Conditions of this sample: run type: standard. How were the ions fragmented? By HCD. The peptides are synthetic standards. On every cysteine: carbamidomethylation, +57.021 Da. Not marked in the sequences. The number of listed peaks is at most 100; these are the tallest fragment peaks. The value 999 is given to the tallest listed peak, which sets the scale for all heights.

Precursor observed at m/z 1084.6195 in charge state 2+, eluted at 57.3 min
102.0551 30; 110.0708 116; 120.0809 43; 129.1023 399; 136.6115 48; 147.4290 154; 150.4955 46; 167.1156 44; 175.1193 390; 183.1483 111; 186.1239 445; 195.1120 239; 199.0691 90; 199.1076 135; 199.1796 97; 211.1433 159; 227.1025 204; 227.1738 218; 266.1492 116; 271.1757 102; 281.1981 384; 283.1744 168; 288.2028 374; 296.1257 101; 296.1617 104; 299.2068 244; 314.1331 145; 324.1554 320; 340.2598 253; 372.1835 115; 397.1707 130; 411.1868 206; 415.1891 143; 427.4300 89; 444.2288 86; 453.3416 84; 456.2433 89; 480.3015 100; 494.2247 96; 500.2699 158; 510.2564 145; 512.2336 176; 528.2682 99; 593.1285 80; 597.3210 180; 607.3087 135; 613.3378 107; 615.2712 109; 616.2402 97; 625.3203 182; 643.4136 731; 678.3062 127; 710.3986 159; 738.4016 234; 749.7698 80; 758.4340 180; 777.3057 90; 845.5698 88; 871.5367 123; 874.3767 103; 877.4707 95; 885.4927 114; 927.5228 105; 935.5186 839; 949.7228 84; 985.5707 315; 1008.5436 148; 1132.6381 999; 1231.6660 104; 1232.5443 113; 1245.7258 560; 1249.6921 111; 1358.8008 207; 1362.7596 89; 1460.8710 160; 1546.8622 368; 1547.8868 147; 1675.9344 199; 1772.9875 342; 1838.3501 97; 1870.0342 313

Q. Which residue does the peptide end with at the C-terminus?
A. R (arginine).

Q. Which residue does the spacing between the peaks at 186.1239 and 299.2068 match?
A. The gap equals 113.0829 and corresponds to leucine or isoleucine (L/I), which has a residue mass of 113.0841.

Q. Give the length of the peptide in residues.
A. 19 amino acid residues.

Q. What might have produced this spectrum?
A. GKIPPESTLIFNIDLLEIR [confident, 99%]

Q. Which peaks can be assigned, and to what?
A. [(102.0551, "imm. E"), (120.0809, "imm. F"), (175.1193, "y1"), (183.1483, "internal IP-CO"), (186.1239, "b2"), (195.1120, "internal PP"), (199.1076, "internal PE-CO"), (199.1796, "internal LI-CO"), (211.1433, "internal IP"), (227.1025, "internal PE"), (227.1738, "internal LI"), (271.1757, "y2-NH3"), (281.1981, "b3-H2O"), (288.2028, "y2"), (296.1257, "internal PES-H2O"), (299.2068, "b3"), (314.1331, "internal PES"), (324.1554, "internal PPE"), (411.1868, "internal PPES"), (456.2433, "internal NIDL"), (512.2336, "internal PPEST"), (528.2682, "internal PESTL"), (625.3203, "internal PPESTL"), (643.4136, "y5"), (758.4340, "y6"), (871.5367, "y7"), (935.5186, "y16(2+)"), (985.5707, "y8"), (1132.6381, "y9"), (1245.7258, "y10"), (1358.8008, "y11"), (1546.8622, "y13"), (1675.9344, "y14"), (1772.9875, "y15"), (1870.0342, "y16")]